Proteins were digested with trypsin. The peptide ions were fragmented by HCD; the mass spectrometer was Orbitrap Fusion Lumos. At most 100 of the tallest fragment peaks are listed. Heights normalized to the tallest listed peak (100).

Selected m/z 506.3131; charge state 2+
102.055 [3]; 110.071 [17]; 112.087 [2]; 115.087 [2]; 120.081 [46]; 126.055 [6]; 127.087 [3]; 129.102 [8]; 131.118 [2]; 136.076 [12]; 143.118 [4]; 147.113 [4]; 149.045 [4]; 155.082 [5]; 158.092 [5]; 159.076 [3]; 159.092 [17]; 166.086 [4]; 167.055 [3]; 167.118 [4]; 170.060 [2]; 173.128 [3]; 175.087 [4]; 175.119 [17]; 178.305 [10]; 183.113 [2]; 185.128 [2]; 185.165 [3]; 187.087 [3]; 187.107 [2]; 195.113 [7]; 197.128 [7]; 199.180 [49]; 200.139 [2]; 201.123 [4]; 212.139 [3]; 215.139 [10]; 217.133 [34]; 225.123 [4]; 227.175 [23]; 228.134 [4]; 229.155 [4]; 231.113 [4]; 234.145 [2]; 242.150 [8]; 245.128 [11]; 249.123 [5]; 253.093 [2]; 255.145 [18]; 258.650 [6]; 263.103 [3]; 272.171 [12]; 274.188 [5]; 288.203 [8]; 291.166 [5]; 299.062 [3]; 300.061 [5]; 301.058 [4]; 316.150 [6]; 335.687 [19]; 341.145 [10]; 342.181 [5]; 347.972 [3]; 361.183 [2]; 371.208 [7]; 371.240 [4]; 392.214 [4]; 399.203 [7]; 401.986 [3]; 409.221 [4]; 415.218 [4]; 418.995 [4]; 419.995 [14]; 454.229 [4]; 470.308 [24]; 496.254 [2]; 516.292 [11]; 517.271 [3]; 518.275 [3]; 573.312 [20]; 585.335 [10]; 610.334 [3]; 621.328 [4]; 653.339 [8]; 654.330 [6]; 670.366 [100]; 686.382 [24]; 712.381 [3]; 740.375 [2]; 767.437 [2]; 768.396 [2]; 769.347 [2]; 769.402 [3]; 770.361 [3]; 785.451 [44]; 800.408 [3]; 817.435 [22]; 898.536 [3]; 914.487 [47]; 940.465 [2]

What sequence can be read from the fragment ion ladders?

The precursor m/z of 506.3131 at charge 2+ translates to a neutral mass of 1010.612 Da.

y series, C-terminal residue first, counted from water plus a proton (19.018):
y1 175.119: +156.101 = R
y2 272.171: +97.052 = P
y3 371.240: +99.069 = V
y4 470.308: +99.068 = V
y5 585.335: +115.027 = D
y6 686.382: +101.047 = T
y7 785.451: +99.069 = V
y8 898.536: +113.085 = L/I
Final y -> MH+: 113.08 = L/I

The matched sequence, LIVTDVVPR, has a theoretical mass of 1010.612 Da. The mass differences alone cannot distinguish L from I.

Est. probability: 99%
Explained peaks:
  112.09 Imm-R-NH3
  158.09 y1-NH3
  175.12 y1
  199.18 a2
  227.18 b2
  255.15 y2-NH3
  272.17 y2
  316.15 internal VTD
  371.24 y3
  415.22 internal VTDV
  470.31 y4
  585.34 y5
  686.38 y6
  767.44 y7-H2O
  785.45 y7
  898.54 y8